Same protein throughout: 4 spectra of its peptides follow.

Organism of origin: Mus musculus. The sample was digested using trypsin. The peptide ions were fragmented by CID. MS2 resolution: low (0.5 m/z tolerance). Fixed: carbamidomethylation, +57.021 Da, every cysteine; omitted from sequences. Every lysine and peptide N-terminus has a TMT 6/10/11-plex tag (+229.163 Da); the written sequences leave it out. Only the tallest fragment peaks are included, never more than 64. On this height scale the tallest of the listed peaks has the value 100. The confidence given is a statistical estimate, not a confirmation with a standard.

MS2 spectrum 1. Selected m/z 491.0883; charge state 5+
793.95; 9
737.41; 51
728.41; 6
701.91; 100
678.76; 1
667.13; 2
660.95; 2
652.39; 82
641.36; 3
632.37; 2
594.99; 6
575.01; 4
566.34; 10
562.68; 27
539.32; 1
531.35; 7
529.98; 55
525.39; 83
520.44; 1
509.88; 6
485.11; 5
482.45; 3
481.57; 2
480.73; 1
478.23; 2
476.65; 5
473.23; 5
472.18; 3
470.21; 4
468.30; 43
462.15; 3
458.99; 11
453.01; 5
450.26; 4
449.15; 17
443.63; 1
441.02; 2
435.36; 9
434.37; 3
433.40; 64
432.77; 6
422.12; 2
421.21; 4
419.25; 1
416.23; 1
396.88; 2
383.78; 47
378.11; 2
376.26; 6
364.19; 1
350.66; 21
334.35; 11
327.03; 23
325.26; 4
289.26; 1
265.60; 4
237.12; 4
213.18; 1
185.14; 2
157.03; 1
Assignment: GVDRTPYLGDVAIVVHPGK 0.99
Fragment ions: y1 at 376.26, y2 at 433.40, y4++ at 334.35, y8++ at 525.39, y9++ at 575.01, y11++ at 660.95, b7++ at 509.88, b9++ at 594.99, b10++ at 652.39, b11++ at 701.91, b12++ at 737.41, b13++ at 793.95, y9+++ or y5++ at 383.78, b8++ or y9-NH3++ at 566.34, y2 isotope at 434.37

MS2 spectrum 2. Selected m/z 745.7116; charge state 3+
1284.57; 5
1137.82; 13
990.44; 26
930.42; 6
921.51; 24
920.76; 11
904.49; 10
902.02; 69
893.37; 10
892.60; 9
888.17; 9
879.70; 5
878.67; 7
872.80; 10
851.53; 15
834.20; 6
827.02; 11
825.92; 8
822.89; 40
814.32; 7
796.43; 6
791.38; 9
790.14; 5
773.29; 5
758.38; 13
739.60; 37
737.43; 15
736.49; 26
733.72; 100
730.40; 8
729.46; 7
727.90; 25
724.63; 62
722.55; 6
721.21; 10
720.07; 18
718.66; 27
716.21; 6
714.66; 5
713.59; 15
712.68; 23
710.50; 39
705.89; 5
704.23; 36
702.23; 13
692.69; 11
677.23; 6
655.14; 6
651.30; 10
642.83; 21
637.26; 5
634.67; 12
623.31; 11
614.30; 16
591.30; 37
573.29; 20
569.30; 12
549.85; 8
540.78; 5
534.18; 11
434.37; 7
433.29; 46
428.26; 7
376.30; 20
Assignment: VVYENGVFM[+15.9949]CAEGTGK 0.99
Fragment ions: y1 at 376.30, y2 at 433.29, y3 at 534.18, y6 at 791.38, y8++ at 549.85, y9++ at 623.31, y14++ at 904.49, b2 at 428.26, b5 at 834.20, b7 at 990.44, b8++ at 569.30, b9 at 1284.57, b9++ at 642.83, b13++ at 851.53, b14++ at 902.02, b15++ at 930.42, y6-H2O at 773.29, y8-H2O++ at 540.78, y9-H2O++ at 614.30, b15-H2O++ at 921.51, b3-H2O or y4-H2O at 573.29, y4 or b3 at 591.30, b4-H2O or y5-H2O at 702.23, y12++ or b11++ at 758.38, y13++ or b12++ at 822.89, parent-H2O+++ at 739.60, y2 isotope at 434.37

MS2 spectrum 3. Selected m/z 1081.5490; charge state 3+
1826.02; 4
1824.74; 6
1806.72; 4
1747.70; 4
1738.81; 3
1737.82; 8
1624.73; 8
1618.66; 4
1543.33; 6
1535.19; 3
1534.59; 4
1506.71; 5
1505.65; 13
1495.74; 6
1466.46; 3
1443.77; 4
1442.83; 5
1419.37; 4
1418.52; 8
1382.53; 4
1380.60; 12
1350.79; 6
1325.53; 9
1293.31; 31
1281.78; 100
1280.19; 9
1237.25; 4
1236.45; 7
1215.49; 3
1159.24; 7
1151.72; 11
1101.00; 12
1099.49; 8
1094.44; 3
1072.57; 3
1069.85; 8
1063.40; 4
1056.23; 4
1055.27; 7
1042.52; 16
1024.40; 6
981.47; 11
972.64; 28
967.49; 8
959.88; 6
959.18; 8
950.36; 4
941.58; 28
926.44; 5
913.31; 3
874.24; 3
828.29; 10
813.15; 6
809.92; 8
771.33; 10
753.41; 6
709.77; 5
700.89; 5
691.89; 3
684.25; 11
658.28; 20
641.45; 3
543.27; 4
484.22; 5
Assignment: EALDLGITGPEGIEISHPEELEAEATHR 0.99
Fragment ions: y4 at 484.22, y6 at 684.25, y8 at 926.44, y9 at 1055.27, y12 at 1418.52, y13 at 1505.65, y14 at 1618.66, y14++ at 809.92, y15 at 1747.70, y15++ at 874.24, y19++ at 1072.57, y20++ at 1101.00, y21++ at 1151.72, y23++ at 1236.45, y24++ at 1293.31, y25++ at 1350.79, y27++ at 1442.83, b3 at 543.27, b4 at 658.28, b5 at 771.33, b6 at 828.29, b7 at 941.58, b8 at 1042.52, b9 at 1099.49, b11 at 1325.53, b12 at 1382.53, b13 at 1495.74, b14 at 1624.73, b15 at 1737.82, b16 at 1824.74, b17++ at 981.47, b19++ at 1094.44, b21++ at 1215.49, b22++ at 1280.19, b24++ at 1380.60, b27++ at 1534.59, y17-H2O++ at 950.36, y19-H2O++ at 1063.40, b17-H2O++ at 972.64, y9 isotope at 1056.23, y12 isotope at 1419.37, y13 isotope at 1506.71, b15 isotope at 1738.81

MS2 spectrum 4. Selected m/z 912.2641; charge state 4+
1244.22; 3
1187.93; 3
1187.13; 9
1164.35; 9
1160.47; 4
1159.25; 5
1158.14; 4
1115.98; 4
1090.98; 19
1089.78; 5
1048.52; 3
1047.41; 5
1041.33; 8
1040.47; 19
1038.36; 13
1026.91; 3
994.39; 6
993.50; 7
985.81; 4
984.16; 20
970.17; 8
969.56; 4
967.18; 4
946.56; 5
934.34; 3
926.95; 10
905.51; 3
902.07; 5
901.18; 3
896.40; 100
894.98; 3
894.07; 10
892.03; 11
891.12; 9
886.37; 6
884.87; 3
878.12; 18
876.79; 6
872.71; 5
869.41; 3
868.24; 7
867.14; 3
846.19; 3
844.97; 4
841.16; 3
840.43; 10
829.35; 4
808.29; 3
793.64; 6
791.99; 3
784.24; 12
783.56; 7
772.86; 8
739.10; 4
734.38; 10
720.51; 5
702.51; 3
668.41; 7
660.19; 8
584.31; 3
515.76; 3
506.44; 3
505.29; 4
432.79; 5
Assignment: AALVGGTTM[+15.9949]IIGHVLPDKETSLVEAYEK 0.99
Fragment ions: y2 at 505.29, y3 at 668.41, y11++ at 878.12, y13++ at 984.16, y14++ at 1040.47, y16+++ at 772.86, y17++ at 1187.13, b13++ at 734.38, b14++ at 784.24, b15++ at 840.43, b17++ at 946.56, b22+++ at 894.07, b27+++ at 1090.98

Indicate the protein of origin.
Dihydropyrimidinase-related protein 5 (Dpysl5, Q9EQF6).

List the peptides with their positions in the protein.
AALVGGTTMIIGHVLPDKETSLVEAYEK (88-115), EALDLGITGPEGIEISHPEELEAEATHR (204-231), VVYENGVFMCAEGTGK (445-460), GVDRTPYLGDVAIVVHPGK (486-504).

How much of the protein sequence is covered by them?
The coverage comes to 91 of 564 residues, or 16%.